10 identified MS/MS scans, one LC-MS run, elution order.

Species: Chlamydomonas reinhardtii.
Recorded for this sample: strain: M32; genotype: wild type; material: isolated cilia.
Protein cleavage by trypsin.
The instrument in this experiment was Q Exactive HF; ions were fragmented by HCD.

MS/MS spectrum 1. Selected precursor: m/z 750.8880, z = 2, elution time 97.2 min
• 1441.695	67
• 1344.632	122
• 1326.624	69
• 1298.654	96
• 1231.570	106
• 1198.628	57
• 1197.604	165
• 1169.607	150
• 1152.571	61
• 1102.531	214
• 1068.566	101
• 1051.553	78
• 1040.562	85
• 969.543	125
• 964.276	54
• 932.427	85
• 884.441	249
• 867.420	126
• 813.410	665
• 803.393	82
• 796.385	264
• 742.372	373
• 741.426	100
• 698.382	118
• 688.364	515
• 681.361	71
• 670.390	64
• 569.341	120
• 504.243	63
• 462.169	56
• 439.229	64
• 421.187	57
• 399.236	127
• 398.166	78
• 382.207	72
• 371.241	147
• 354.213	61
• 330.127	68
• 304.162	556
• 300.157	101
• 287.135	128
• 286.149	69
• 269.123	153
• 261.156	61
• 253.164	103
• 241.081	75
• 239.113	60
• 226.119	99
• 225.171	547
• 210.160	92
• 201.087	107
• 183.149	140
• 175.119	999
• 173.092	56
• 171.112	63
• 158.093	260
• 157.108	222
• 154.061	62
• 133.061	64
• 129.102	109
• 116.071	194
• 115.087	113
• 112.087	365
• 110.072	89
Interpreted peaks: y1 +R 175.119 | y2 +E 304.162 | y4 +AE 504.243 | y6 +AL 688.364 | y7 +D 803.393 | y8 +E 932.427 | y10 +GL 1102.531 | y11 +E 1231.570 | b3 +RLE 399.236 | b5 +GL 569.341 | b6 +E 698.382 | b7 +D 813.410 | b8 +A 884.441 | b10 +LA 1068.566 | b11 +E 1197.604 | y1-H2O 157.108 | y1-NH3 158.093 | y2-H2O 286.149 | y2-NH3 287.135 | b2-NH3 253.164 | b3-NH3 382.207 | b4-NH3 439.229 | b6-NH3 681.361 | b7-NH3 796.385 | b8-NH3 867.420 | b10-NH3 1051.553 | a3 371.241 | a6 670.390 | prec-NH3²⁺ 742.372 | int GL 171.112 | int AE-CO 173.092 | int AE 201.087 | int LEG 300.157 | int AEE 330.127 | imm R-NH3 112.087
Ranking:
#1 RLEGLEDALAEER: 99%

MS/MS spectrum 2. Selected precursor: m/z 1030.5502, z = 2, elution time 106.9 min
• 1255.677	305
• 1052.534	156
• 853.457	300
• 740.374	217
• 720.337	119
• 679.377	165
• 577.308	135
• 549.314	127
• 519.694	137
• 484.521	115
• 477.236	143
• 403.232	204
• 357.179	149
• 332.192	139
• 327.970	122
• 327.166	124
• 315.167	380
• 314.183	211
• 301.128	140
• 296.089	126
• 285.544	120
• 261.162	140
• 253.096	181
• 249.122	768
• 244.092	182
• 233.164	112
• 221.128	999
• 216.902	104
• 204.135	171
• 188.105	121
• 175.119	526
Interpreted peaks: y2 +GK 204.135 | y3 +Q 332.192 | y4 +A 403.232 | y6 +YL 679.377 | y11 1255.677 | b2 +TF 249.122 | b4 +LD 477.236 | y3-H2O 314.183 | y3-NH3 315.167 | a2 221.128 | int FL-CO 233.164 | int DQ 244.092 | int FL 261.162 | int HY 301.128 | int LDQ 357.179 | int PVKDH 577.308 | int PVKDHY 740.374
Ranking:
#1 TFLDQSLPVKDHYLAQGK: 90%

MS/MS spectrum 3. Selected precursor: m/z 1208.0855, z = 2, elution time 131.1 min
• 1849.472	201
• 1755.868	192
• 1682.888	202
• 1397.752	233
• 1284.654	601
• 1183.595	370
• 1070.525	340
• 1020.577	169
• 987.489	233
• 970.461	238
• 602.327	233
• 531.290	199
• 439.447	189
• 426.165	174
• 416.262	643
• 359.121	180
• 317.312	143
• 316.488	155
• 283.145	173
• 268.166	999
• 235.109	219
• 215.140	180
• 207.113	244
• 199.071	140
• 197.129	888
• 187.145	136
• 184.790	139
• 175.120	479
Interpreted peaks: y1 +R 175.120 | y3 +QI 416.262 | y4 +D 531.290 | y5 +A 602.327 | y8 +QQE 987.489 | b2 +LT 215.140 | y8-NH3 970.461 | y9-CH4SO 1070.525 | y11-CH4SO 1284.654 | b2-H2O 197.129 | b3-H2O 268.166 | a2 187.145 | int AY-CO 207.113 | int AY 235.109 | int DDQ 359.121 | int YFD 426.165
Ranking:
#1 LTAYFDDQLTLM(+15.99)QQEADQIR: 90%

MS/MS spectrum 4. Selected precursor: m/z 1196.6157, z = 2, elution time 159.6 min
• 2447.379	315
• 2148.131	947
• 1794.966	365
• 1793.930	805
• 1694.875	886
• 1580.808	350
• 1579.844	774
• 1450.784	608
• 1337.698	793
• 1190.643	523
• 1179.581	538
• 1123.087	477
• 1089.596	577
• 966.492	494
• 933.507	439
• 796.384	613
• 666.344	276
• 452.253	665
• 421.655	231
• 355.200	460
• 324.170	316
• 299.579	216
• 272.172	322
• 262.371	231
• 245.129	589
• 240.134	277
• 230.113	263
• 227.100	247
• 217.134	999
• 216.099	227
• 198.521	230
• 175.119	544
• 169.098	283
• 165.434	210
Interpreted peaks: y1 +R 175.119 | y9 933.507 | y11 +GV 1089.596 | y12 +T 1190.643 | y13 +F 1337.698 | y14 +I 1450.784 | y15 +E 1579.844 | y16 +D 1694.875 | y17 +V 1793.930 | y20 +PEK 2148.131 | y21²⁺ +P 1123.087 | b2 +FP 245.129 | b3-H2O 324.170 | b7-NH3 796.384 | a2 217.134 | int PEK 355.200 | int PPEK 452.253 | int PPEKVD 666.344
Ranking:
#1 FPPEKVDEIFTGVATAETTLAR: 90%

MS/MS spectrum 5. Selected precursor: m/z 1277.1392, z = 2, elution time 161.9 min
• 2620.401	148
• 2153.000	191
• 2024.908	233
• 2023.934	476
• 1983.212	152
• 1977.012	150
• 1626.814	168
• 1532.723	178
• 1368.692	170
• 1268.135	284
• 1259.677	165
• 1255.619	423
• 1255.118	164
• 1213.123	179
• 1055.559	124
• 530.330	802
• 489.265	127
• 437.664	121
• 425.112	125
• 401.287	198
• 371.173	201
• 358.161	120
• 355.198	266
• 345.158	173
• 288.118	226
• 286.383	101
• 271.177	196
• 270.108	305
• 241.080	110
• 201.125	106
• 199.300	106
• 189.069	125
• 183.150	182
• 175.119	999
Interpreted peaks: y1 +R 175.119 | y3 +LI 401.287 | y4 +E 530.330 | y10 1255.619 | y11 +L 1368.692 | y13 +EE 1626.814 | b3 +ETG 288.118 | b13 1532.723 | b17 2023.934 | b18 +E 2153.000 | y2-NH3 271.177 | b3-H2O 270.108 | prec-H2O²⁺ 1268.135 | int DEL 358.161 | int IC(+57.02)P 371.173
Ranking:
#1 ETGIC(+57.02)PIREELYAQTFDELIR: 90%

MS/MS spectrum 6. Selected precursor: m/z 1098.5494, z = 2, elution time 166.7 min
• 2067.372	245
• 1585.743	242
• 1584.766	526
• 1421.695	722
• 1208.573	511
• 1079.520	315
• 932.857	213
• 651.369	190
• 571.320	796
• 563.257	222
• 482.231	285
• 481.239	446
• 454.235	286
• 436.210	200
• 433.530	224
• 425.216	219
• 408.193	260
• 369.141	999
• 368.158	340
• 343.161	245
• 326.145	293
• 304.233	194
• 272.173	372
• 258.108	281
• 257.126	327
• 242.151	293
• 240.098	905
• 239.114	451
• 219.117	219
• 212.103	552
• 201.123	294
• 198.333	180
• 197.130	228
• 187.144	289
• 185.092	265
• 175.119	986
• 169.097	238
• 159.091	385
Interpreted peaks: y1 +R 175.119 | y4 +QME 563.257 | y8 1079.520 | y9 +E 1208.573 | y11 +NV 1421.695 | y12 +Y 1584.766 | b2 +QQ 257.126 | b2-H2O 239.114 | b2-NH3 240.098 | b3-H2O 368.158 | b3-NH3 369.141 | b4-H2O 481.239 | b4-NH3 482.231 | int QL 242.151 | int QE 258.108 | int NVE 343.161
Ranking:
#1 QQELLYNVEFQLQQMER: 90%

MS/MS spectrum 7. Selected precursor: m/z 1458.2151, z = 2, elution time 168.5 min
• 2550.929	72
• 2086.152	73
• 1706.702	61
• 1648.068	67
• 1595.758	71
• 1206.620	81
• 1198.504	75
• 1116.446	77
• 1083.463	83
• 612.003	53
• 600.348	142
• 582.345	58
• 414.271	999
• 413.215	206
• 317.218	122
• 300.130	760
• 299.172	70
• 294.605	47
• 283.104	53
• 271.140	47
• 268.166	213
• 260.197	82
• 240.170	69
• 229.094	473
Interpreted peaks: y2 +IK 260.197 | y3 +G 317.218 | y4 +P 414.271 | y5 +W 600.348 | b2 +NN 229.094 | b3 +A 300.130 | b4 +I 413.215 | b3-NH3 283.104 | int PGI 268.166 | int VGN 271.140 | int NAI 299.172
Ranking:
#1 NNAIVGNIGHFDNEVDMAGLYAWPGIK: 90%

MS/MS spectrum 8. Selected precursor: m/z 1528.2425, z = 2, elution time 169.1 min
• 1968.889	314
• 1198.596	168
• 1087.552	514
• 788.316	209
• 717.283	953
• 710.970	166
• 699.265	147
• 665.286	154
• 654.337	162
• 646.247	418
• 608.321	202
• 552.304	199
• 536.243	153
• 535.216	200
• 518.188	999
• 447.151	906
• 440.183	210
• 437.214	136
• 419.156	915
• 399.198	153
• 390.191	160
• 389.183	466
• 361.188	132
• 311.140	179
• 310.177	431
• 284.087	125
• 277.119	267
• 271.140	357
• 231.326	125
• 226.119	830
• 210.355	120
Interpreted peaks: y2 +YK 310.177 | y4 +EL 552.304 | y8 1087.552 | b3 +(-17.03)-QGD 284.087 | b4 +Y 447.151 | b5 +A 518.188 | b6 +Q 646.247 | b7 +A 717.283 | b8 +A 788.316 | b19 1968.889 | y9-NH3 1198.596 | b7-H2O 699.265 | a4 419.156 | int QP 226.119 | int AQA 271.140 | int FE 277.119 | int YF 311.140 | int PQY 389.183 | int QAAQ 399.198 | int YFE 440.183
Ranking:
#1 (-17.03)-QGDYAQAAQVFAQHGITAQPQYFELYK: 90%

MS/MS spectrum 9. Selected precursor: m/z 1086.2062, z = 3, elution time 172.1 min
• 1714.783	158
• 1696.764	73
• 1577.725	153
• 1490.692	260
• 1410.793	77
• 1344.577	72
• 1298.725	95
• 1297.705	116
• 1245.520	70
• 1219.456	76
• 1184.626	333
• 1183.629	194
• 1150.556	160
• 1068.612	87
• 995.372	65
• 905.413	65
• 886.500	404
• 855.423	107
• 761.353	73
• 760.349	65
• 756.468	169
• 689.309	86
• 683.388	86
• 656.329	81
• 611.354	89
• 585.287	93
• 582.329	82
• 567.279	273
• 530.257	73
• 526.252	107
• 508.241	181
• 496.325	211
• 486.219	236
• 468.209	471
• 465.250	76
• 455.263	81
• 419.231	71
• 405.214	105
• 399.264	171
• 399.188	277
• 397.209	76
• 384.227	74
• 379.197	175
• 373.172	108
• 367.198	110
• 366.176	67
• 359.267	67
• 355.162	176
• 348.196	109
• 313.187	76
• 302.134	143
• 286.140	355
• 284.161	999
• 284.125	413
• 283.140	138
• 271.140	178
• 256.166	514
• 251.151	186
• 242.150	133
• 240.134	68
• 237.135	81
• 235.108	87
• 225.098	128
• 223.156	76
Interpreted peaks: y3 +LVK 359.267 | y4 +H 496.325 | y5 +D 611.354 | y10 1150.556 | y13 +PQD 1490.692 | y14 +S 1577.725 | y15 +H 1714.783 | b3 +(+42.01)-AAV 284.161 | b4 +D 399.188 | b5 +S 486.219 | b6 +V 585.287 | b7 +A 656.329 | b9 +QA 855.423 | y6-NH3²⁺ 379.197 | y15-H2O 1696.764 | b5-H2O 468.209 | b6-H2O 567.279 | a3 256.166 | int HL-CO 223.156 | int HS 225.098 | int AY 235.108 | int VH 237.135 | int LQ 242.150 | int HL 251.151 | int AQA 271.140 | int VDS-H2O 284.125 | int AVD 286.140 | int VDS 302.134 | int QAL 313.187 | int DHL 366.176 | int AVDS 373.172 | int AQAL 384.227 | int YLQ 405.214 | int ALAY 419.231 | int DHLV 465.250
Ranking:
#1 (+42.01)-AAVDSVAQALAYLQVHSPQDGTSMYDHLVK: 90%

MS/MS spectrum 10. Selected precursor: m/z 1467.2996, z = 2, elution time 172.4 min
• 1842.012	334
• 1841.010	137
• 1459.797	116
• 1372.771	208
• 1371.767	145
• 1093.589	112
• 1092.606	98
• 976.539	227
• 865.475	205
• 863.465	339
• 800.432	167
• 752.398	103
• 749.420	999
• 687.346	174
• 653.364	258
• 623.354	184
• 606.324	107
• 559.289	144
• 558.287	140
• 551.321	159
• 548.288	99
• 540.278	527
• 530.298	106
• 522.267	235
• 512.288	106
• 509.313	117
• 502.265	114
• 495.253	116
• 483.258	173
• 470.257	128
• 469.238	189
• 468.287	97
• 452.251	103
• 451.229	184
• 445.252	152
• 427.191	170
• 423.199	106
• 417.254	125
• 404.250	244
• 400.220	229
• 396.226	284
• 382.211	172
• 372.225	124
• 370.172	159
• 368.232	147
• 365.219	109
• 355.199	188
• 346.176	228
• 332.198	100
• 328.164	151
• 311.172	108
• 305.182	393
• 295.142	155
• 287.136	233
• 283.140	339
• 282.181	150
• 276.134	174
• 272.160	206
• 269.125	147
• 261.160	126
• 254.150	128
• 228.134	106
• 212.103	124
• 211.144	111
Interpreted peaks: y3 +SAK 305.182 | y4 +V 404.250 | y5 +F 551.321 | y7 +PT 749.420 | y8 +N 863.465 | y9 +L 976.539 | y13 1371.767 | y18 1841.010 | b3 +LGT 272.160 | b5 +GA 400.220 | b7 +SA 558.287 | b3-H2O 254.150 | b4-H2O 311.172 | b5-H2O 382.211 | b6-H2O 469.238 | b7-H2O 540.278 | b8-H2O 653.364 | b9-H2O 800.432 | a5 372.225 | int PL 211.144 | int NP 212.103 | int NI 228.134 | int LF 261.160 | int FQ 276.134 | int PLA 282.181 | int PAN 283.140 | int GTGA 287.136 | int FF 295.142 | int PTF-H2O 328.164 | int ALF 332.198 | int PTF 346.176 | int SPAN 370.172 | int PANI 396.226 | int PANILN 623.354 | y13+i 1372.771
Ranking:
#1 LGTGASALFFQPLATSPANILNPTFVSAK: 90%